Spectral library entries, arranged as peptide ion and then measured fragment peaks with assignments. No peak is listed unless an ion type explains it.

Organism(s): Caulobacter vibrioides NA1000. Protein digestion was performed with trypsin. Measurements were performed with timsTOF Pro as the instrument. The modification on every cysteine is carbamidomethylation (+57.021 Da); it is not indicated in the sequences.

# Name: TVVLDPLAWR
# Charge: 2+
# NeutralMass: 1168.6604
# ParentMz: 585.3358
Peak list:
[300.190]=1126 <b3>
[328.186]=613 <internal VLD>
[344.171]=113 <y2-NH3>
[361.194]=217 <y2>
[415.210]=104 <y3-NH3>
[432.235]=463 <y3>
[510.294]=109 <b5-H2O>
[528.306]=285 <b5>
[545.321]=381 <y4>
[642.372]=10000 <y5>
[740.376]=142 <y6-NH3>
[757.399]=4249 <y6>
[870.482]=3542 <y7>
[969.550]=4170 <y8>
END
Confidence: very high